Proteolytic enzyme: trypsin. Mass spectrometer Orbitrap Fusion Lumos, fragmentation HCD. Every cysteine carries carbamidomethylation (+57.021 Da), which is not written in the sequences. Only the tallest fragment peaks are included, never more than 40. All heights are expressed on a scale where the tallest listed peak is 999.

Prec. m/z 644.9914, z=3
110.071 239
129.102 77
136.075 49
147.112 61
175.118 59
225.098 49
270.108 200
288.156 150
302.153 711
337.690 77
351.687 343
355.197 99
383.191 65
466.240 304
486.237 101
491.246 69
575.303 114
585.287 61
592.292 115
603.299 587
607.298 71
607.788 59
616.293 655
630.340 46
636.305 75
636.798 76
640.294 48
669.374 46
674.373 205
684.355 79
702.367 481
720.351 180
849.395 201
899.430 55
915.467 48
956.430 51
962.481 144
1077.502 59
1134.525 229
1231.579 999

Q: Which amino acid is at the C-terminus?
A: That is lysine (K).

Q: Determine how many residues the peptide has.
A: Its length is 17 residues.

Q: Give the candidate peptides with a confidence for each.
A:
1. HSIQHVPGDIEQTSQEK	probable, 90%

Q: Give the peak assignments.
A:
1231.579 y11
302.153 b5^2+
616.293 y11^2+
603.299 b5
702.367 b6
351.687 b6^2+
466.240 b4
110.071 imm(H)
1134.525 y10
674.373 a6
849.395 y7
270.108 int PGD
720.351 y6
962.481 y8
592.292 y5
575.303 a5
486.237 b9^2+
684.355 b6-H2O
129.102 y1-H2O
607.298 b11^2+
491.246 y4
383.191 int PGDI
147.112 y1
585.287 b5-H2O
1077.502 y9
225.098 b2
640.294 int PGDIEQ

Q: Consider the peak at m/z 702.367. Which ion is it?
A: m/z 702.367 is assigned as b6, that is, the first 6 residues (HSIQHV), charge 1+.

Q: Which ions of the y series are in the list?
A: y1, y4, y5, y6, y7, y8, y9, y10 and y11.

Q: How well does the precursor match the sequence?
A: Taking 644.9852 as the calculated m/z, the error equals +9.6 ppm.